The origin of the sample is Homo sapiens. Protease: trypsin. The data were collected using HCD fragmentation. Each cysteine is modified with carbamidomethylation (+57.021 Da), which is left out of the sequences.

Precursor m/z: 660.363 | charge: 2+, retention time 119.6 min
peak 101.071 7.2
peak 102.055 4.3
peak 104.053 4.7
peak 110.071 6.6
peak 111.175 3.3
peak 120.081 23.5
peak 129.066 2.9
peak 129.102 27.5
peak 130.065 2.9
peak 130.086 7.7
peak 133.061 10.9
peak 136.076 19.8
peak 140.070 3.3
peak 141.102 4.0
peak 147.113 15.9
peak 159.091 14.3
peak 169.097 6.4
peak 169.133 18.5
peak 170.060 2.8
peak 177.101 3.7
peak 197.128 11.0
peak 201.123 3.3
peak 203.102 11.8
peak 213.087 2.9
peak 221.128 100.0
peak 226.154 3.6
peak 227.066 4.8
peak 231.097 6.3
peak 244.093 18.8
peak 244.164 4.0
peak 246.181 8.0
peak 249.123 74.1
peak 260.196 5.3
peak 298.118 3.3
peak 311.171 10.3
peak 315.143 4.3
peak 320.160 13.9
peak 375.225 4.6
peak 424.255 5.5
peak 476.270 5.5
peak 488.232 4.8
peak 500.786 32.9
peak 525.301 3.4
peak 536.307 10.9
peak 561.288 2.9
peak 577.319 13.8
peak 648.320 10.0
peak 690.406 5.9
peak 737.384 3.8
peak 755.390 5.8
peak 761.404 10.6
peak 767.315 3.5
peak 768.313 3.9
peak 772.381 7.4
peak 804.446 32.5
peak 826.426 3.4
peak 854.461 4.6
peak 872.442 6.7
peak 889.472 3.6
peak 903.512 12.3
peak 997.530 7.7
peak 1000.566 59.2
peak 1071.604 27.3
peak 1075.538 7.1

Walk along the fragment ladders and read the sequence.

The precursor, m/z 660.363 with charge state 2+, has neutral mass 1318.711 Da.

The y series is read from the C-terminus and starts from water plus a proton (19.018):
y1 147.113: +128.095 = K
y2 246.181: +99.068 = V
y3 375.225: +129.044 = E
y4 476.270: +101.045 = T
y5 577.319: +101.049 = T
y6 690.406: +113.087 = L/I
y7 804.446: +114.040 = N
y8 903.512: +99.066 = V
y9 1000.566: +97.054 = P
y10 1071.604: +71.038 = A
Last y ion to MH+: 248.11 = a gap that fits F + T (order open)

b ladder, read from the N-terminal end, beginning with a proton (1.007):
b2 249.123: +248.116 = a gap that fits F + T (order open)
b3 320.160: +71.037 = A

Putting the steps together: <gap 248.116>APVNLTTEVK. This is not a full sequence. I and L are not distinguished.

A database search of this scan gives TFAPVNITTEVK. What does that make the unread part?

248.116 Da is TF, whose residues add up to 248.116.
Whole peptide: calculated 1318.713 Da, measured 1318.711.

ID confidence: 99%
Fragment ions: 102.055 Imm-E; 120.081 Imm-F; 129.102 y1-18; 130.086 y1-17; 141.102 internal AP-28; 147.113 y1; 169.097 internal AP; 169.133 internal PV-28; 197.128 internal PV; 203.102 internal TT; 213.087 internal TE-18; 221.128 a2; 231.097 internal TE; 246.181 y2; 249.123 b2; 311.171 internal PVN; 320.160 b3; 375.225 y3; 424.255 internal PVNI; 476.270 y4; 500.786 y9^2; 525.301 internal PVNIT; 536.307 y10^2; 577.319 y5; 690.406 y6; 804.446 y7; 903.512 y8; 1000.566 y9; 1071.604 y10